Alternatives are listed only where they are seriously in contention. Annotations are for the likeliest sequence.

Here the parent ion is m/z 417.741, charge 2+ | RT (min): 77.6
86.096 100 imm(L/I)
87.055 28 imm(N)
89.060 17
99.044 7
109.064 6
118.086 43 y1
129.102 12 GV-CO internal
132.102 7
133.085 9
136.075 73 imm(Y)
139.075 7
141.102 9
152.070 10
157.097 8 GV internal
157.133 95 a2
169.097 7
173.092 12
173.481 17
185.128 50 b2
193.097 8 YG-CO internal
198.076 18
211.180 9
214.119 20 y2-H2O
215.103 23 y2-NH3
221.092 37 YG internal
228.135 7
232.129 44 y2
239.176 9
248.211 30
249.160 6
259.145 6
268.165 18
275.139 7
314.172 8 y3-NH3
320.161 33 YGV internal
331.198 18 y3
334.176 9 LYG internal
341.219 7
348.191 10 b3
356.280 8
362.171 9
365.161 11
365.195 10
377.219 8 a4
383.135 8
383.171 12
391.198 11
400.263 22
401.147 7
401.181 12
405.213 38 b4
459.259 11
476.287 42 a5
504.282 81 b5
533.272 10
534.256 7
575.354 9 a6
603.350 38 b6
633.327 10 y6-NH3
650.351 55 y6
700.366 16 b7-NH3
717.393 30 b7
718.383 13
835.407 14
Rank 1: ALYGVVNV
ID confidence: almost certain, 99%
Competing matches: none in contention
Mods: none
Formula: C39H63N9O11
Calculated mass: 833.4647 Da
Explained intensity: 71%
Bonds covered: 6 of 7
Source protein: F-box only protein 21 (FBXO21, O94952)
Taxon: Homo sapiens

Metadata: Source species: Homo sapiens. Recorded for this sample: run type: fraction series; strain: SK-N-MC expressing HLA-A*02:01; material: cells; health: Ewing sarcoma; treatment: untreated; extract: HLA class I peptides (bb7.2 immunoprecipitation); fraction: 2. Peptides analyzed as is, no protease digest. Instrument of acquisition: Orbitrap Fusion.